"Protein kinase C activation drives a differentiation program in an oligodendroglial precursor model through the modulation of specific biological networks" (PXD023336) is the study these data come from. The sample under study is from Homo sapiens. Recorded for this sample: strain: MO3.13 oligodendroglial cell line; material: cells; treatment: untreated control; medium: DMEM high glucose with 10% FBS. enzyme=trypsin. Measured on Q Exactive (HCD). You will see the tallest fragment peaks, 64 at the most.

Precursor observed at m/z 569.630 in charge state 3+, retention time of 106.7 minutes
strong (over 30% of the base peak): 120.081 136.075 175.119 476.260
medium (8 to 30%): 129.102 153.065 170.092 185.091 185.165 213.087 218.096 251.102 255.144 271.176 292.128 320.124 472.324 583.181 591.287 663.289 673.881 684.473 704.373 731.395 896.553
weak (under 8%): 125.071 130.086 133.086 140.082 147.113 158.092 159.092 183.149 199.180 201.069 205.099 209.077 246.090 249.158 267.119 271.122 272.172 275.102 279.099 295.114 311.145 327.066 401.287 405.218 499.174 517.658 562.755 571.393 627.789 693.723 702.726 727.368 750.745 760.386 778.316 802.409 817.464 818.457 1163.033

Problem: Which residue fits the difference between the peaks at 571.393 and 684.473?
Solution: Delta = 113.080; match: leucine or isoleucine (L/I) (residue mass 113.084).

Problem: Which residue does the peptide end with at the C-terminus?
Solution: Arginine, symbol R.

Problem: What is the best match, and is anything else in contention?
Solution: NMDYMRPDIVALLR
Estimated confidence: 99%

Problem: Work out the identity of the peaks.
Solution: [(175.12, "y1"), (401.29, "y3"), (472.32, "y4"), (571.39, "y5"), (684.47, "y6"), (896.55, "y8"), (673.88, "y11 2+"), (731.40, "y12 2+"), (246.09, "b2"), (158.09, "y1-NH3"), (271.18, "y2-NH3"), (218.10, "a2"), (136.08, "Y immonium")]

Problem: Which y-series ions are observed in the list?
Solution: y1, y3, y4, y5, y6, y8, y11 and y12.

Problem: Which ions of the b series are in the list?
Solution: b2.

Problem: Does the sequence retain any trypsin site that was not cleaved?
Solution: Count: 0.